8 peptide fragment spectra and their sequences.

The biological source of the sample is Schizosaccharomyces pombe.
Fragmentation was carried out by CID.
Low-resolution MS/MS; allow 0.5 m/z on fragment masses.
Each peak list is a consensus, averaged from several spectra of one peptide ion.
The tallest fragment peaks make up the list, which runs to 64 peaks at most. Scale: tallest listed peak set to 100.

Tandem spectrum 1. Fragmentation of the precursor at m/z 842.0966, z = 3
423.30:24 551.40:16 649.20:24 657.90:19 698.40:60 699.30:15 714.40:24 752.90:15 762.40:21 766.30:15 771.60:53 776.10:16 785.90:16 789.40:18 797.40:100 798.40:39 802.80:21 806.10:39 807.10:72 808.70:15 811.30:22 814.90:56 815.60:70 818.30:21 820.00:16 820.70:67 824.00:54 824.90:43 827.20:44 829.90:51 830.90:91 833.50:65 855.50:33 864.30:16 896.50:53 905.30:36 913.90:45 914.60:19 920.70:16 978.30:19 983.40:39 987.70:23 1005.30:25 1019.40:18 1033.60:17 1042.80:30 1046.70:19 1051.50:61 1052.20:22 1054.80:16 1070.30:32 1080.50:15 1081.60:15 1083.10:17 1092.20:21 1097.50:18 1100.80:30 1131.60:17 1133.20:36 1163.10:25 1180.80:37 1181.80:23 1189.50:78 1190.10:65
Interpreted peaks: y3 +YLK = 423.30, y4 +Q = 551.40, y5 +F = 698.40, y6 +V = 797.40, y7 +V = 896.50, y8 +S = 983.40, y9 +N = 1097.50, y19++ = 1100.80, b10 = 1080.50, b12++ +SM(ox) = 657.90, b14++ +IN = 771.60, b15++ +S = 814.90, b16++ +V = 864.30, b17++ +V = 913.90, b18++ +F = 987.70, b19++ +Q = 1051.50, b20++ +Y = 1133.20, b21++ +L = 1189.50, b14-H2O++ = 762.40, y5 13C = 699.30, y6 13C = 798.40
Peptide candidates: {"NPIDSLTTHTSM(ox)INSVVFQYLK": "99%"}
Modified residues: oxidation on M12 | Bonds covered: 12 of 21 | Species: Schizosaccharomyces pombe

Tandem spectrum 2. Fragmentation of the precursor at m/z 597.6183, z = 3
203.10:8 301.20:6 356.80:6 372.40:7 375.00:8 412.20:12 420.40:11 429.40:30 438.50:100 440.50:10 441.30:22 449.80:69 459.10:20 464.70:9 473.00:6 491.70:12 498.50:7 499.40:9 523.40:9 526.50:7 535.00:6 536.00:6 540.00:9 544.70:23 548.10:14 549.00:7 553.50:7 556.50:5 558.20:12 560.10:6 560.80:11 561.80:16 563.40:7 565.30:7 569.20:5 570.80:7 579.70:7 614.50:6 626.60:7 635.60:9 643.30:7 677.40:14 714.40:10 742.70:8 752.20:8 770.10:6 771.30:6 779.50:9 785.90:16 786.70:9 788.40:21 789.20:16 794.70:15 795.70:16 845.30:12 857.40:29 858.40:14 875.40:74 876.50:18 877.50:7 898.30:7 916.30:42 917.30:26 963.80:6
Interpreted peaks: y6 = 677.40, y8 +PT = 875.40, y8++ = 438.50, b2 +SD = 203.10, b8 = 845.30, b9 +A = 916.30, b9++ = 459.10, b11++ +PT = 558.20, y8-H2O++ = 429.40, b9-H2O = 898.30, b9-H2O++ = 449.80, y8 13C = 876.50, b9 13C = 917.30
Peptide candidates: {"SDSSKPNEAPTSSENIK": "90%"}
Modified residues: none | Bonds covered: 4 of 16 | Species: Schizosaccharomyces pombe

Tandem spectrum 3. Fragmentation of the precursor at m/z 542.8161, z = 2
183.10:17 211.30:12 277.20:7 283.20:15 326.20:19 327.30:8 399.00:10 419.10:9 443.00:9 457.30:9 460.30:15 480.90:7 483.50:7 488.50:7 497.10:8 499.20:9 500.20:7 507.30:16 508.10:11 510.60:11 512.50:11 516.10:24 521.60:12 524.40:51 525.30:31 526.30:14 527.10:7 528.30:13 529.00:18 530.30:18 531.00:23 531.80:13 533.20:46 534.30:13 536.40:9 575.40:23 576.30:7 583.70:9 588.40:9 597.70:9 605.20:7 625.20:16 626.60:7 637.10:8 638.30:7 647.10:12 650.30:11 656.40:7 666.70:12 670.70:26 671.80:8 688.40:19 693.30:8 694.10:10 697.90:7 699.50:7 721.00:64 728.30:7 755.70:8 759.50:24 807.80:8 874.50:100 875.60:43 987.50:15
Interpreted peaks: y4 = 460.30, y5 +D = 575.40, y6 +L = 688.40, y7 +A = 759.50, y8 +D = 874.50, y9 +L = 987.50, b3 +PLD = 326.20, b6 +ALD = 625.20, a2 = 183.10, y5 13C = 576.30, y8 13C = 875.60
Peptide candidates: {"PLDALDLLSK": "99%"}
Modified residues: none | Bonds covered: 6 of 9 | Species: Schizosaccharomyces pombe

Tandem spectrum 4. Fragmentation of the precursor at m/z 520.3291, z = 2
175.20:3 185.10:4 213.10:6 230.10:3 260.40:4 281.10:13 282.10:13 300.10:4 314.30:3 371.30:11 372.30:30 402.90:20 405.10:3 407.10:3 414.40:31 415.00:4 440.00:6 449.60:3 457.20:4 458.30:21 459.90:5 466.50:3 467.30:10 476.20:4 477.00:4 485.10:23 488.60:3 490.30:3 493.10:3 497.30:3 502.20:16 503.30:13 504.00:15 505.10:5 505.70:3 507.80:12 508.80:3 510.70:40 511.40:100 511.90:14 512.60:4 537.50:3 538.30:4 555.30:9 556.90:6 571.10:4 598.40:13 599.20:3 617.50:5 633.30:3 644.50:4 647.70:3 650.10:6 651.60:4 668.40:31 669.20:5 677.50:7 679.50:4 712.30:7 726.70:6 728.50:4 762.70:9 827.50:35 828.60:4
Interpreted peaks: y4 = 372.30, y5 +L = 485.10, y6 +I = 598.40, y8 +TQ = 827.50, y8++ = 414.40, b2 +IV = 213.10, b3 +T = 314.30, b5 +QI = 555.30, b6 +L = 668.40, y5-H2O = 467.30, b5-NH3 = 538.30, a2 = 185.10, parent-H2O++ = 511.40, y8 13C = 828.60
Peptide candidates: {"IVTQILPAGK": "99%"}
Modified residues: none | Bonds covered: 5 of 9 | Species: Schizosaccharomyces pombe

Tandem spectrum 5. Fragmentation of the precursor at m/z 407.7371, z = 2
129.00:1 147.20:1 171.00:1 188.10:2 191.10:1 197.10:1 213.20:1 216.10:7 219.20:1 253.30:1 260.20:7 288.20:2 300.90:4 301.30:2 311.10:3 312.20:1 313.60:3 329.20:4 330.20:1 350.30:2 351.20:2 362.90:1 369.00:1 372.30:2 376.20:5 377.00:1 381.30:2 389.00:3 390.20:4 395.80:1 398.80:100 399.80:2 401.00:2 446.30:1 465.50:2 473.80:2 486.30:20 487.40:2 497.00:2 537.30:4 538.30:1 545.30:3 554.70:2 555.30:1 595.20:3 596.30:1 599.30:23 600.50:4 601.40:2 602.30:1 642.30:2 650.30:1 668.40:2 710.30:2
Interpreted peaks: y2 +IK = 260.20, y4 +PE = 486.30, y5 +L = 599.30, b2 +NT = 216.10, b3 +L = 329.20, b6 +PEI = 668.40, y3-NH3 = 372.30, b3-H2O = 311.10, b5-H2O = 537.30, parent-H2O++ = 398.80, y4 13C = 487.40
Peptide candidates: {"NTLPEIK": "99%"}
Modified residues: none | Bonds covered: 4 of 6 | Species: Schizosaccharomyces pombe

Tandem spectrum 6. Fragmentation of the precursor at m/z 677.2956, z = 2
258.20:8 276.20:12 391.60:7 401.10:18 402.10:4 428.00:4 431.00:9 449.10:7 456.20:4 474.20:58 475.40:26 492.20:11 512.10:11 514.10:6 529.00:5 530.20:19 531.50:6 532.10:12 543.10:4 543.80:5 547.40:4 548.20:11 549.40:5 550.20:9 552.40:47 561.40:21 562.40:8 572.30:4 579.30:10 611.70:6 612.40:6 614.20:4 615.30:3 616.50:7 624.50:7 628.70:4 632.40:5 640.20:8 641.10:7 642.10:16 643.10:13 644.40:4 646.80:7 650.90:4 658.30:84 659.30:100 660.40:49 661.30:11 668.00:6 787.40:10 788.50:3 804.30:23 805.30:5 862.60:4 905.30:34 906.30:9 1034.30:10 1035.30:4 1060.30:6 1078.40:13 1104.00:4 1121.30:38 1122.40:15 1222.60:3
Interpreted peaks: y2 +EK = 276.20, y4 +TD = 492.20, y5 +S = 579.30, y7 +QP = 804.30, y8 +T = 905.30, y9 +E = 1034.30, y10 +S = 1121.30, y10++ = 561.40, y11 +T = 1222.60, y11++ = 611.70, b4 = 449.10, b5 +T = 550.20, b10 = 1078.40, y2-H2O = 258.20, y4-H2O = 474.20, y6-NH3 = 659.30, y7-NH3 = 787.40, y10-H2O++ = 552.40, b4-H2O = 431.00, b5-H2O = 532.10, b10-H2O = 1060.30, y6-NH3 13C = 660.40, y7-NH3 13C = 788.50, y7 13C = 805.30, y8 13C = 906.30, y9 13C = 1035.30, y10 13C = 1122.40
Peptide candidates: {"MTSETQPSTDEK": "99%"}
Modified residues: none | Bonds covered: 8 of 11 | Species: Schizosaccharomyces pombe

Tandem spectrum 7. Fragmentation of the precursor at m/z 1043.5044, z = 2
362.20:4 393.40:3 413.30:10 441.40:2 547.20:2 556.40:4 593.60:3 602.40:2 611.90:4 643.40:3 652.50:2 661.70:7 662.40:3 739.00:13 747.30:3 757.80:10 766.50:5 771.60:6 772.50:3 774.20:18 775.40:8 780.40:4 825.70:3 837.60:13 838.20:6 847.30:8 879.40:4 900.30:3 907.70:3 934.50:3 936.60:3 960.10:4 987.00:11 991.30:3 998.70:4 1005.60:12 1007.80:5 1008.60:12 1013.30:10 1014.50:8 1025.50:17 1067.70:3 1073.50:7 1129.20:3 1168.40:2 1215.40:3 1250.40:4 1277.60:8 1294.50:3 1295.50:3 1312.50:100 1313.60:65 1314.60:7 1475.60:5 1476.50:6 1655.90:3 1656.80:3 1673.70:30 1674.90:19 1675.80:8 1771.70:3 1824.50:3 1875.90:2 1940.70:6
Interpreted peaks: y7 = 900.30, y8 +I = 1013.30, y10 +SD = 1215.40, y11 +P = 1312.50, y12 +Y = 1475.60, y14 +PT = 1673.70, y14++ = 837.60, y16 +SD = 1875.90, y17++ +P = 987.00, b4 = 413.30, b7 +PTY = 774.20, b10 +PSD = 1073.50, y11-H2O = 1294.50, y11-NH3 = 1295.50, y15-NH3 = 1771.70, b11-H2O = 1168.40, y11 13C = 1313.60
Peptide candidates: {"LPSDPTYPSDIETNYFVK": "99%"}
Modified residues: none | Bonds covered: 8 of 17 | Species: Schizosaccharomyces pombe

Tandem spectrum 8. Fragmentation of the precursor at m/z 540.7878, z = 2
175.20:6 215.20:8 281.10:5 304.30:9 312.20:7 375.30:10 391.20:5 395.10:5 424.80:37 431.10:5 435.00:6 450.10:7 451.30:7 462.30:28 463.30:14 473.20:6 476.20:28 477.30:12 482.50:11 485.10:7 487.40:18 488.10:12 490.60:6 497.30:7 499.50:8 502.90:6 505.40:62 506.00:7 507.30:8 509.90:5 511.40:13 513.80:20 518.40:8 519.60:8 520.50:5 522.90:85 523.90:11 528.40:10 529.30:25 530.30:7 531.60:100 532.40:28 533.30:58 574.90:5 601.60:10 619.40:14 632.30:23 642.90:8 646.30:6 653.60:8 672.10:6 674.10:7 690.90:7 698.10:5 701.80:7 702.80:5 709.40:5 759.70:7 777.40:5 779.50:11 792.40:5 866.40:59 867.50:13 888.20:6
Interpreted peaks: y1 +R = 175.20, y2 +E = 304.30, y3 +A = 375.30, y4 +S = 462.30, y5 +A = 533.30, y6 +V = 632.30, y7 +F = 779.50, y8 +S = 866.40, b2 +IT = 215.20, b6 = 619.40, b8 +SA = 777.40, y8-H2O++ = 424.80, parent-H2O++ = 531.60, y8 13C = 867.50
Peptide candidates: {"ITSFVASAER": "99%"}
Modified residues: none | Bonds covered: 8 of 9 | Species: Schizosaccharomyces pombe